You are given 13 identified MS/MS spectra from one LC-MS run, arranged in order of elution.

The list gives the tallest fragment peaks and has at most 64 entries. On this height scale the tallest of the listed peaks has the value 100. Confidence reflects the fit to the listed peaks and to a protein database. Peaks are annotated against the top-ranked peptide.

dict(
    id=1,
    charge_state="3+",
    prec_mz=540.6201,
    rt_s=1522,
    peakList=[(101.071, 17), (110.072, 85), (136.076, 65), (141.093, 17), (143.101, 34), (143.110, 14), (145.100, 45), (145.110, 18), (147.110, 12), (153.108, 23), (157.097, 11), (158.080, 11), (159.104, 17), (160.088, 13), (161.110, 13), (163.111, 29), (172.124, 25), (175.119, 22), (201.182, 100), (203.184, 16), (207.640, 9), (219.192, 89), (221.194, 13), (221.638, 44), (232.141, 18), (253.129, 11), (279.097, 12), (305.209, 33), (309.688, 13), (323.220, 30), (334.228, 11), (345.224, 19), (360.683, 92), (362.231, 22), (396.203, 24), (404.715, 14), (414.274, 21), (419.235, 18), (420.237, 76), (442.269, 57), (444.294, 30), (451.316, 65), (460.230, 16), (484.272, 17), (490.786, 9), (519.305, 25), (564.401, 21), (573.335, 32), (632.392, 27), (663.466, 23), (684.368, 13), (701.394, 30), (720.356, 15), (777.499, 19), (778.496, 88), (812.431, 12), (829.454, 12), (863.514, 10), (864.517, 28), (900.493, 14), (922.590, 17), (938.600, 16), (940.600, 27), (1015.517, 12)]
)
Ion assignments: 175.119 -> y1+, 232.141 -> y2+, 345.224 -> y3+, 444.294 -> y4+, 573.335 -> y5+, 701.394 -> y6+, 829.454 -> y7+, 900.493 -> y8+, 1015.517 -> y9+, 442.269 -> b1+, 221.638 -> b1++, 720.356 -> b3+, 360.683 -> b3++, 396.203 -> b4++, 460.230 -> b5++, 684.368 -> y6-NH3+, 812.431 -> y7-NH3+, 414.274 -> a1+, 101.071 -> imm(Q), 110.072 -> imm(H), 136.076 -> imm(Y)
Top hit: (itraq8)-HYDAQQEVLGR [0.99]

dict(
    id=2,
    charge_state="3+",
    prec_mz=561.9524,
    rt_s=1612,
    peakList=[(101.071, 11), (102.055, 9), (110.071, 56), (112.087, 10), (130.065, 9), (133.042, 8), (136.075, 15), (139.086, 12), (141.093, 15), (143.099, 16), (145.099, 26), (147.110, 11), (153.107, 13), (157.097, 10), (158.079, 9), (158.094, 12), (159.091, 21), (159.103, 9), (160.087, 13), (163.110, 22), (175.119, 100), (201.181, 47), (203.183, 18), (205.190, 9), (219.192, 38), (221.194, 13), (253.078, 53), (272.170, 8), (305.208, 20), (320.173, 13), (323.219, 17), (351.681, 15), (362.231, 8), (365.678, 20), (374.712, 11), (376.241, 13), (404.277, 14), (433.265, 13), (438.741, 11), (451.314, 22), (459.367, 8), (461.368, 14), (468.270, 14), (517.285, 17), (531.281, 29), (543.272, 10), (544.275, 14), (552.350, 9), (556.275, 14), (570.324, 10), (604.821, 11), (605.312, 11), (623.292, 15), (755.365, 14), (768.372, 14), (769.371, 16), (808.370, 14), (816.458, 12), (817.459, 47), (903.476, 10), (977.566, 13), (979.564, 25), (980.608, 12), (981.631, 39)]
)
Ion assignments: 175.119 -> y1+, 623.292 -> y4+, 808.370 -> y6+, 374.712 -> b4++, 438.741 -> b5++, 531.281 -> b7++, 604.821 -> b8++, 755.365 -> b10++, 158.094 -> y1-NH3+, 556.275 -> precursor-NH3+++, 101.071 -> imm(Q), 102.055 -> imm(E), 112.087 -> imm(R-NH3), 159.091 -> imm(W), 305.208 -> whole tag
Top hit: (itraq8)-RTGEQGQFWDR [0.95]

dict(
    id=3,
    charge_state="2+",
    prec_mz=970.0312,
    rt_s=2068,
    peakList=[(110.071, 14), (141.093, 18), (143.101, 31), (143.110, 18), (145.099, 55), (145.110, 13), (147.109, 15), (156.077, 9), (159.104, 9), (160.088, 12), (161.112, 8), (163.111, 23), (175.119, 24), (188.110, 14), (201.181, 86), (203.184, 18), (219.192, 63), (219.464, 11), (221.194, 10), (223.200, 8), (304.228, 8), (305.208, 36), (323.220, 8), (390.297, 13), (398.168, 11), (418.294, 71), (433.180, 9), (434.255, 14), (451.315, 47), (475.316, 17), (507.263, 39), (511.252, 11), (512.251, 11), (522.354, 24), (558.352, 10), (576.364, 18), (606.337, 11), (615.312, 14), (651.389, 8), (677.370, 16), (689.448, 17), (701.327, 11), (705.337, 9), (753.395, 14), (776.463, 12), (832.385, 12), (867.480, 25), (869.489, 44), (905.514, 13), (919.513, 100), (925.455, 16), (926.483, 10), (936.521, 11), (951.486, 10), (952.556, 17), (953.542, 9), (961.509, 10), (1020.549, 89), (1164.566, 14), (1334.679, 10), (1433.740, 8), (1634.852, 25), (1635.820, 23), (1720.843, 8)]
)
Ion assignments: 451.315 -> y1+, 522.354 -> y2+, 651.389 -> y3+, 919.513 -> y6+, 418.294 -> b1+, 475.316 -> b2+, 576.364 -> b3+, 689.448 -> b4+, 905.514 -> b6+, 1020.549 -> b7+, 558.352 -> b3-H2O+, 390.297 -> a1+, 961.509 -> precursor-NH3++, 398.168 -> int(PGNE)
Top hit: (itraq8)-LGTLSEDPGNEAK(itraq8) [0.99]

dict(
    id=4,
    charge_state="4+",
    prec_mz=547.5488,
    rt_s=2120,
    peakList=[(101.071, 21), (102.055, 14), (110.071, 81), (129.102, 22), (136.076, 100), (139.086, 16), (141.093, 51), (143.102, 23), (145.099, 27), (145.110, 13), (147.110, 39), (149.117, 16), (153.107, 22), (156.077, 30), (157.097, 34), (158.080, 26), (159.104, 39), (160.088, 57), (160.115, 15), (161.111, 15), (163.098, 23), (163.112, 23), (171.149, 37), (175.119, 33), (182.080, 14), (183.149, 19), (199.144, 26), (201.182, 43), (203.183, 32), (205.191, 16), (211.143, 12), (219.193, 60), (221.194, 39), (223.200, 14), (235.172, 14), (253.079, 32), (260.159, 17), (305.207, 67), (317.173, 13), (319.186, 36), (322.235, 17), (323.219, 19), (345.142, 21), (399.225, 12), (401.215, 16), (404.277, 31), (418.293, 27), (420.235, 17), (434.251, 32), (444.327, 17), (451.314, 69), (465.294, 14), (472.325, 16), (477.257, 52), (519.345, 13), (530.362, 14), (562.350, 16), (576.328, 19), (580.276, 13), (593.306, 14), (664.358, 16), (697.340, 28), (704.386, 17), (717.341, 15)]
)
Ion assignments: 175.119 -> y1+, 580.276 -> y5+, 717.341 -> y6+, 593.306 -> y11++, 477.257 -> b2+, 576.328 -> b3+, 704.386 -> b4+, 101.071 -> imm(Q), 110.071 -> imm(H), 136.076 -> imm(Y)
Top hit: (itraq8)-GDVQAQVGLGQLHYQGGR [0.90]

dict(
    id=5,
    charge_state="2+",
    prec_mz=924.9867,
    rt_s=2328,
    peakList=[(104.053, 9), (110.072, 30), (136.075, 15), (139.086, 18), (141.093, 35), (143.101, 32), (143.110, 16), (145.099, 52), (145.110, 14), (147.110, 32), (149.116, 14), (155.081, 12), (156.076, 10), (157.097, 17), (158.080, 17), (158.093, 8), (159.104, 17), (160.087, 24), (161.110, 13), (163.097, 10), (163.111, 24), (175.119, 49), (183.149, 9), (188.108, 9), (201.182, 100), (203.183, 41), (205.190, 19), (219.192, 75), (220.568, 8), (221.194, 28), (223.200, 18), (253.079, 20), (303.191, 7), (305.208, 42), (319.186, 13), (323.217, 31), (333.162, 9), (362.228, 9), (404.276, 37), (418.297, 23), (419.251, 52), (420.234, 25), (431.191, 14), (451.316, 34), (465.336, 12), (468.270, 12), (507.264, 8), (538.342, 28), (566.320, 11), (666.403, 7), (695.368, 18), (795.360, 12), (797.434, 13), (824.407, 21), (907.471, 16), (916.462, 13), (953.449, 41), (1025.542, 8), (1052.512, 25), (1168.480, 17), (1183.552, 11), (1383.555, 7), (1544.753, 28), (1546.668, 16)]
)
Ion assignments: 451.316 -> y1+, 538.342 -> y2+, 666.403 -> y3+, 797.434 -> y4+, 1025.542 -> y6+, 419.251 -> b1+, 566.320 -> b2+, 695.368 -> b3+, 824.407 -> b4+, 953.449 -> b5+, 1052.512 -> b6+, 1183.552 -> b7+, 916.462 -> precursor-NH3++, 104.053 -> imm(M)
Top hit: (itraq8)-NFEEEVMQSK(itraq8) [0.99]

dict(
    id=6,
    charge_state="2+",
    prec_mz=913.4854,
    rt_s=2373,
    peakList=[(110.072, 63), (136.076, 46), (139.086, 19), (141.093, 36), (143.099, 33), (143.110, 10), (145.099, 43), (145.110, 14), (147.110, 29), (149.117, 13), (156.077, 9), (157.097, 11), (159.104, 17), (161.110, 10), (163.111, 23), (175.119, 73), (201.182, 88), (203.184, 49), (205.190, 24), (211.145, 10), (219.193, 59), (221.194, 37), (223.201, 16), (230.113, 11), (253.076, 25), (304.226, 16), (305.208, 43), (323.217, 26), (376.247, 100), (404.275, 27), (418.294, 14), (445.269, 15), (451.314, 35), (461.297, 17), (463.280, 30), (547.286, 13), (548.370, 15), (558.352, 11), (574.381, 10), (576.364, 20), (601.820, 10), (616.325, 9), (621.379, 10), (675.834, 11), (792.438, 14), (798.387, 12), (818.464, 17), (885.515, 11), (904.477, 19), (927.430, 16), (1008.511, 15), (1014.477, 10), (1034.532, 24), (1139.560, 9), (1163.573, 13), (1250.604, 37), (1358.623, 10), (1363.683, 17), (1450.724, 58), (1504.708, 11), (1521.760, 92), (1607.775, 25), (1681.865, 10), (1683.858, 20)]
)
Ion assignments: 175.119 -> y1+, 818.464 -> y7+, 1034.532 -> y9+, 1163.573 -> y10+, 1250.604 -> y11+, 1363.683 -> y12+, 1450.724 -> y13+, 376.247 -> b1+, 463.280 -> b2+, 576.364 -> b3+, 792.438 -> b5+, 1008.511 -> b7+, 1139.560 -> b8+, 445.269 -> b2-H2O+, 558.352 -> b3-H2O+, 1521.760 -> b12-NH3+, 548.370 -> a3+, 904.477 -> precursor-H2O++
Top hit: (itraq8)-ASLSESEMQTAVLR [0.99]

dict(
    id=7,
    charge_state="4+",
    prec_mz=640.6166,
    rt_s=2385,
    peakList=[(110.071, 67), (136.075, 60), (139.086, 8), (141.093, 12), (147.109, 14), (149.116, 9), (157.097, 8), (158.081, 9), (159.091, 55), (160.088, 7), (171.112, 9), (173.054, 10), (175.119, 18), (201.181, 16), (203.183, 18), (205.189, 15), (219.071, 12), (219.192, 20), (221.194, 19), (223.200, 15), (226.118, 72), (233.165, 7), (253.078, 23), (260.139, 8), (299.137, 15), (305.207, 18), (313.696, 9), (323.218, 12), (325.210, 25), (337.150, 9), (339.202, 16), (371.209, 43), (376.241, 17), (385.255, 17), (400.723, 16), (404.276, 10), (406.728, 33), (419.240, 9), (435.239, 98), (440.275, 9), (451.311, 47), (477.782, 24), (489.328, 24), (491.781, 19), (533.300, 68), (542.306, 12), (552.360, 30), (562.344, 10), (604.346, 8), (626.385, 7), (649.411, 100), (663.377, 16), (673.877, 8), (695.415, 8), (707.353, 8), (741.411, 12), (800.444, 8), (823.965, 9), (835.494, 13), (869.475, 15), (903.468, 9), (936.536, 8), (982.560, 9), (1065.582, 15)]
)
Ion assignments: 451.311 -> y1+, 695.415 -> y10++, 823.965 -> y12++, 404.276 -> b1+, 663.377 -> b3+, 800.444 -> b4+, 400.723 -> b4++, 110.071 -> imm(H)
Top hit: (itraq8)-VMQHLEQGEVIIRPSSK(itraq8) [0.90]
Likely interfering peptide: (itraq8)-ALHDAGLTWPTK(itraq8), charge 3, m/z 640.03; its peaks: 489.328 -> b2+, 552.360 -> y2+, 626.385 -> b3+, 649.411 -> y3+, 741.411 -> b4+, 835.494 -> y4+, 869.475 -> b6+, 936.536 -> y5+, 982.560 -> b7+

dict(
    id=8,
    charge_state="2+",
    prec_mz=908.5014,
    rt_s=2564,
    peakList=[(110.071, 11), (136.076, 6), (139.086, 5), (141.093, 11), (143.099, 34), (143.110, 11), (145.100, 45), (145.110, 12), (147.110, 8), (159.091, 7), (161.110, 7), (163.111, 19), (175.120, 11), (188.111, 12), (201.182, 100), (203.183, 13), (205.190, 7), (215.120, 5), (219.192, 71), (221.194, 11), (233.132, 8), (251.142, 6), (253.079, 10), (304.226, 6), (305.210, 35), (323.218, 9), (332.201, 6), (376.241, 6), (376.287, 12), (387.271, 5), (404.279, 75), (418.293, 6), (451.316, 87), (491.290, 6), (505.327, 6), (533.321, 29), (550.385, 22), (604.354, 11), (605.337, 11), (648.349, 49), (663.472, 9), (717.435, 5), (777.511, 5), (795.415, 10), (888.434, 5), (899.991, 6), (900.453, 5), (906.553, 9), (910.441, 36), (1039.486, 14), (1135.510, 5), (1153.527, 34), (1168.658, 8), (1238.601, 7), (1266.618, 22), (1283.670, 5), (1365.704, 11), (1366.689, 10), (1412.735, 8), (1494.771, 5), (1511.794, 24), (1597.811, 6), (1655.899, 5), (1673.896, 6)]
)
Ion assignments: 451.316 -> y1+, 550.385 -> y2+, 663.472 -> y3+, 777.511 -> y4+, 906.553 -> y5+, 1168.658 -> y7+, 1283.670 -> y8+, 404.279 -> b1+, 533.321 -> b2+, 648.349 -> b3+, 795.415 -> b4+, 910.441 -> b5+, 1039.486 -> b6+, 1153.527 -> b7+, 1266.618 -> b8+, 1135.510 -> b7-H2O+, 376.287 -> a1+, 505.327 -> a2+, 899.991 -> precursor-NH3++, 305.210 -> whole tag
Top hit: (itraq8)-VEDFDENLVK(itraq8) [0.99]

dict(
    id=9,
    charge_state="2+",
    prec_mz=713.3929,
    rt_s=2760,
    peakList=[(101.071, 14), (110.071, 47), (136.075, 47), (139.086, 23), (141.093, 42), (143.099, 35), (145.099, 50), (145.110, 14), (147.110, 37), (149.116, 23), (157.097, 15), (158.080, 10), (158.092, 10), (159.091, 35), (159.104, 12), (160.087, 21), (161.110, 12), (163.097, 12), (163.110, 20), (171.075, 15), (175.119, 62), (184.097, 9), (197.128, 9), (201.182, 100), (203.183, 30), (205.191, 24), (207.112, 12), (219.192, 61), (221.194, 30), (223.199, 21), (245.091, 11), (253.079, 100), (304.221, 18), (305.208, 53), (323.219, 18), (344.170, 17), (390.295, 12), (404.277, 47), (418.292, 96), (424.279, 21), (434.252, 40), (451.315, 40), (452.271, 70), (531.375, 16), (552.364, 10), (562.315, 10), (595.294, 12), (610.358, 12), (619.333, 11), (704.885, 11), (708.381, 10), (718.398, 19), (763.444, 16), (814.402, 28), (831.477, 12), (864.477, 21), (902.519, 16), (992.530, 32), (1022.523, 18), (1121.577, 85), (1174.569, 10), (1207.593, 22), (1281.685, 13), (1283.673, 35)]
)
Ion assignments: 175.119 -> y1+, 595.294 -> y4+, 708.381 -> y5+, 864.477 -> y7+, 992.530 -> y8+, 434.252 -> b1+, 562.315 -> b2+, 619.333 -> b3+, 718.398 -> b4+, 831.477 -> b5+, 902.519 -> b6+, 158.092 -> y1-NH3+, 344.170 -> y2-NH3+, 704.885 -> precursor-NH3++, 101.071 -> imm(Q), 136.075 -> imm(Y), 159.091 -> imm(W)
Top hit: (itraq8)-EQGVLAYWR [0.99]

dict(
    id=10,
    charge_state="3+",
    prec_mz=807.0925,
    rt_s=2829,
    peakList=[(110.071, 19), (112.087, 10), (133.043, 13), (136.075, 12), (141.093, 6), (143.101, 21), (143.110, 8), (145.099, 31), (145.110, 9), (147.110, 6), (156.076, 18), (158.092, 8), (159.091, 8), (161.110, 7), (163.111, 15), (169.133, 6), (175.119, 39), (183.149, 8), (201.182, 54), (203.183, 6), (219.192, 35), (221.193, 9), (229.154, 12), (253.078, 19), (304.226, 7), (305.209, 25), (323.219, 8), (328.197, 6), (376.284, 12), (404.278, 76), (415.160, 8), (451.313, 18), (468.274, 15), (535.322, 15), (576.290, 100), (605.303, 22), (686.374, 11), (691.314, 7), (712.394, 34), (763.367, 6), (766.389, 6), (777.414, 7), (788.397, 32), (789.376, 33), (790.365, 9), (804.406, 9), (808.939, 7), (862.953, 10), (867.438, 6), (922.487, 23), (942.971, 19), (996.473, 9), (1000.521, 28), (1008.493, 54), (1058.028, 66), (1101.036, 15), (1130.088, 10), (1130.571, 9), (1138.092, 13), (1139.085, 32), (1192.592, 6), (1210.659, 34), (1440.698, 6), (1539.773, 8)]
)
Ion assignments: 175.119 -> y1+, 576.290 -> y5+, 691.314 -> y6+, 804.406 -> y7+, 1000.521 -> y9+, 1210.659 -> y11+, 712.394 -> y13++, 862.953 -> y16++, 942.971 -> y17++, 1008.493 -> y18++, 404.278 -> b1+, 535.322 -> b2+, 766.389 -> b4+, 867.438 -> b5+, 996.473 -> b6+, 605.303 -> b8++, 922.487 -> b14++, 158.092 -> y1-NH3+, 328.197 -> y3-NH3+, 376.284 -> a1+, 112.087 -> imm(R-NH3), 133.043 -> imm(C(cam))
Top hit: (itraq8)-VMC(cam)ATEGRPLPVLDAC(cam)LGR [0.99]

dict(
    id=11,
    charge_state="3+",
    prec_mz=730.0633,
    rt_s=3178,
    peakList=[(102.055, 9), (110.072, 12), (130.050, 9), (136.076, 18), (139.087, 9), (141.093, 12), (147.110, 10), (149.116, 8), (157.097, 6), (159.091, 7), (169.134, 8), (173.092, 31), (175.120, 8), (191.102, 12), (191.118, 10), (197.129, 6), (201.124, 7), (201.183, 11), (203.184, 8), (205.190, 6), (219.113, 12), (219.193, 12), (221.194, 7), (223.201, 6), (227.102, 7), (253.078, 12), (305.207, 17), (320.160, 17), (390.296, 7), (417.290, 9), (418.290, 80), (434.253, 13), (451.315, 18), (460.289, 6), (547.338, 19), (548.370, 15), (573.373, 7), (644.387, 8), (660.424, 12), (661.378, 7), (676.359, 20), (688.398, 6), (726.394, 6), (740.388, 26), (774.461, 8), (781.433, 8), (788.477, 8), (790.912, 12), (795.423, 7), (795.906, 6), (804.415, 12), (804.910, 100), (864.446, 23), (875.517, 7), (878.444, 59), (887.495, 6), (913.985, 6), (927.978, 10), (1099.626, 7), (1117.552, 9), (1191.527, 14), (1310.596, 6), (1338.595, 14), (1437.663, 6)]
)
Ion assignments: 175.120 -> y1+, 460.289 -> y4+, 573.373 -> y5+, 688.398 -> y6+, 887.495 -> y8+, 1117.552 -> y10+, 434.253 -> b1+, 547.338 -> b2+, 660.424 -> b3+, 788.477 -> b4+, 875.517 -> b5+, 102.055 -> imm(E)
Top hit: (itraq8)-ELLQSPVDDAQDILATR [0.90]

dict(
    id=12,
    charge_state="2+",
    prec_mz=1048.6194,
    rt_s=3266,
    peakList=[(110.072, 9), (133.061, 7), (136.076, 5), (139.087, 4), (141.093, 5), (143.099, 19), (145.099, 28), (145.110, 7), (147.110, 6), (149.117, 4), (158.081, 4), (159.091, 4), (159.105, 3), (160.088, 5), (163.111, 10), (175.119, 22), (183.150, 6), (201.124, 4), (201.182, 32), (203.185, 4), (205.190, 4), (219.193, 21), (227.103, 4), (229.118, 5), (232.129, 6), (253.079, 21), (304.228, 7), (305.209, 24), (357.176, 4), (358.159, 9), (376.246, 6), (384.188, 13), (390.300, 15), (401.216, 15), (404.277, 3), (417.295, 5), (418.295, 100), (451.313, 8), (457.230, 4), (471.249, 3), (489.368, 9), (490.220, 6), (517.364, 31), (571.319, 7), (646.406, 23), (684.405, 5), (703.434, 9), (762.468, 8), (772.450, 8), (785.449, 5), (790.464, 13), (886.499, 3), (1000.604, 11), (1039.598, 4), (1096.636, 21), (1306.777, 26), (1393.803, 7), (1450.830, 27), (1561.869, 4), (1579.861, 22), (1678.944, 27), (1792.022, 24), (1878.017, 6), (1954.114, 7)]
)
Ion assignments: 175.119 -> y1+, 401.216 -> y3+, 571.319 -> y5+, 684.405 -> y6+, 785.449 -> y7+, 886.499 -> y8+, 1096.636 -> y10+, 1306.777 -> y12+, 1393.803 -> y13+, 1450.830 -> y14+, 1579.861 -> y15+, 1678.944 -> y16+, 418.295 -> b1+, 517.364 -> b2+, 646.406 -> b3+, 703.434 -> b4+, 790.464 -> b5+, 1000.604 -> b7+, 384.188 -> y3-NH3+, 1561.869 -> y15-H2O+, 772.450 -> b5-H2O+, 390.300 -> a1+, 489.368 -> a2+, 762.468 -> a5+, 1039.598 -> precursor-H2O++, 201.124 -> int(VE-CO), 227.103 -> int(PE), 229.118 -> int(VE)
Top hit: (itraq8)-LVEGSPLPLTTLGLPER [0.99]

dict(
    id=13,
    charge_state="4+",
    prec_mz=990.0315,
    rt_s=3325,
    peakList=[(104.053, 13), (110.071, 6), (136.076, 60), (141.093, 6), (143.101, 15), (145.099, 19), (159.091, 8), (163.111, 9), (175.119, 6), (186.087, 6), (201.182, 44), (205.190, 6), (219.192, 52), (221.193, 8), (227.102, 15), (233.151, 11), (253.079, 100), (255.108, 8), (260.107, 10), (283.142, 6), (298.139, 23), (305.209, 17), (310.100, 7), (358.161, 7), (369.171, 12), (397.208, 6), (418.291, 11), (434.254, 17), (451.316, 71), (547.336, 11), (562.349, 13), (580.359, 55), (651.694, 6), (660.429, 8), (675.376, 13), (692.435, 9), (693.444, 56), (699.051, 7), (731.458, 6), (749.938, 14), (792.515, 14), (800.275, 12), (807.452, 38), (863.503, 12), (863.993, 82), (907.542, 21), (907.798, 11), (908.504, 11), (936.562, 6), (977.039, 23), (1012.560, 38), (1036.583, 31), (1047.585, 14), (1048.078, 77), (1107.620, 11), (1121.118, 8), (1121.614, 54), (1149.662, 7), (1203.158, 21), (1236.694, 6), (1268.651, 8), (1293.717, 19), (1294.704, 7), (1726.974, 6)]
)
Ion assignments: 451.316 -> y1+, 580.359 -> y2+, 693.444 -> y3+, 792.515 -> y4+, 907.542 -> y5+, 1036.583 -> y6+, 1149.662 -> y7+, 1236.694 -> y8+, 1293.717 -> y9+, 434.254 -> b1+, 547.336 -> b2+, 731.458 -> b4+, 749.938 -> b8++, 807.452 -> b9++, 1726.974 -> b10+, 863.993 -> b10++, 977.039 -> b12++, 1012.560 -> b13++, 1048.078 -> b14++, 1121.614 -> b15++, 1268.651 -> b17++, 562.349 -> y2-H2O+, 186.087 -> int(QG), 227.102 -> int(PE), 260.107 -> int(MQ), 298.139 -> int(PEA), 358.161 -> int(IED), 104.053 -> imm(M), 136.076 -> imm(Y), 305.209 -> whole tag
Top hit: (itraq8)-EILAGK(itraq8)YDDLPEAAFYMQGSIEDVIEK(itraq8) [0.99]

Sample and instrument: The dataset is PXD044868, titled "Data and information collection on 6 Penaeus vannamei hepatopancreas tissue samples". In terms of species, the sample is from Penaeus vannamei. The peptides result from digestion with trypsin. The instrument was Q Exactive HF.